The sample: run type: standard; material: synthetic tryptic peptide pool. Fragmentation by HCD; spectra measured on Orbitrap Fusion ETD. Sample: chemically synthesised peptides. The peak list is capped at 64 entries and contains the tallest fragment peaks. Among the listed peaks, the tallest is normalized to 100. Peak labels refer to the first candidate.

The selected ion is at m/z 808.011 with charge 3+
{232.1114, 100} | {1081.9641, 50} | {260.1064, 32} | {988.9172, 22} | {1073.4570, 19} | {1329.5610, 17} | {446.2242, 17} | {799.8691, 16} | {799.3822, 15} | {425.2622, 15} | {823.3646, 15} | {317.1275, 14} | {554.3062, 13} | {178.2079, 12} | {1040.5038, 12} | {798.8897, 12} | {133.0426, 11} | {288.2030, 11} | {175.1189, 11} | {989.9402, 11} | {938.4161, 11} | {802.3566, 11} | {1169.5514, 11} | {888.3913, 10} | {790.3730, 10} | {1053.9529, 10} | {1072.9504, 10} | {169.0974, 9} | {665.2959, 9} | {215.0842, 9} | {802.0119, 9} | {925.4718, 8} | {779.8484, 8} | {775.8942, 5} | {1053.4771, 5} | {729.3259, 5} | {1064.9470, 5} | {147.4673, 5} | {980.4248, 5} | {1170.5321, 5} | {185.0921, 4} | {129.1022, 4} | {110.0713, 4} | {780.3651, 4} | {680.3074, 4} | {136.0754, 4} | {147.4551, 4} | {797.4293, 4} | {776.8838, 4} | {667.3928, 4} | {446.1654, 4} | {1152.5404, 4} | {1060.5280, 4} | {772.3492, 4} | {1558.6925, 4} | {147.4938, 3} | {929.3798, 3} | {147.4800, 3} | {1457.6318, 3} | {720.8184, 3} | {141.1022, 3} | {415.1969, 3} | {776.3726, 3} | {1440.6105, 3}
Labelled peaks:
110.07	H immonium
133.04	a1
175.12	y1
232.11	a2
260.11	b2
288.20	y2
317.13	b3
425.26	y3
446.17	b4
554.31	y4
665.30	y10++
667.39	y5
720.82	y11-NH3++
729.33	y11++
779.85	y12++
802.01	precursor-H2O+++
802.36	precursor-H2O+++ M+1
823.36	y13++
925.47	y7
938.42	y15++
980.42	y16-NH3++
988.92	y16++
1040.50	y8
1053.48	y17++
1072.95	y18-H2O++
1073.46	y18-NH3++
1081.96	y18++
1152.54	y9-NH3
1169.55	y9
1329.56	y10
1440.61	y11-NH3
1457.63	y11
1558.69	y12
Call: C(cam)VGETTESTQC(cam)EDEELEHLR (0.99)
Calculated monoisotopic mass: 2421.0060 Da; Bonds covered: 16 of 19; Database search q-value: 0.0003; Measured neutral mass: 2421.011 Da